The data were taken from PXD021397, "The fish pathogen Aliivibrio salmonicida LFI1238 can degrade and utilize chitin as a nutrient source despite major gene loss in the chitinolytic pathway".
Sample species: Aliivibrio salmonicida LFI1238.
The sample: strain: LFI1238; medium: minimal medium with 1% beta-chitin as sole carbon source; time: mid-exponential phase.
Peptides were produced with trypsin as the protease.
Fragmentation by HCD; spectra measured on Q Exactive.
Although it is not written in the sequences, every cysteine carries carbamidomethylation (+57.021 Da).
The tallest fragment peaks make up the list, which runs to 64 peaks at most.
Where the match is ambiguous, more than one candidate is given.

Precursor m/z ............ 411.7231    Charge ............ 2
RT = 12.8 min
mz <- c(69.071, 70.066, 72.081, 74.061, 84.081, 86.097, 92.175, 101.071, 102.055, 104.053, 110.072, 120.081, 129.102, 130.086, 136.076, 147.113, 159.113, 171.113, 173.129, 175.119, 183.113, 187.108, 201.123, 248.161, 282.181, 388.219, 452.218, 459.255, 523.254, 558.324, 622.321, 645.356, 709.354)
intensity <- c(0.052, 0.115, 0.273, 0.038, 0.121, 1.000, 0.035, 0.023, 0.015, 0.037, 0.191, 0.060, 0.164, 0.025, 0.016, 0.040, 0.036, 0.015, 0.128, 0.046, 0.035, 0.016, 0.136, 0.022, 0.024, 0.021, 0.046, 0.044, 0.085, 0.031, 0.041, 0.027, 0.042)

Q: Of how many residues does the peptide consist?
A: Peptide length = 8 residues.

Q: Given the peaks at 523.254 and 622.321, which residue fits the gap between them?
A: The gap equals 99.067 and corresponds to valine (V), which has a residue mass of 99.068.

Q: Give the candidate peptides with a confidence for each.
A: ISVAGM(ox)TK
Probability: 0.99
Lower-ranked matches: none found

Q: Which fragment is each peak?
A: {"86.10": "Imm-L/I", "72.08": "Imm-V", "129.10": "y1-H2O", "201.12": "b2", "173.13": "a2", "84.08": "Imm-K-NH3", "523.25": "y5", "452.22": "y4", "459.26": "y5-CH4SO", "709.35": "y7", "622.32": "y6", "147.11": "y1", "74.06": "Imm-T", "104.05": "Imm-M", "159.11": "int. SV-CO", "183.11": "b2-H2O", "558.32": "y6-CH4SO", "645.36": "y7-CH4SO", "130.09": "y1-NH3", "282.18": "b3-H2O", "248.16": "y2", "388.22": "y4-CH4SO", "187.11": "int. SV", "171.11": "int. VA"}

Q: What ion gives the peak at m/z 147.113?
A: The peak at m/z 147.113 belongs to y1, i.e. the last residue (K), charge 1+.

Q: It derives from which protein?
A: Aminotransferase (aspC, B6EMI6), residues 378 to 385.

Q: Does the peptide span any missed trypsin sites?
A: None.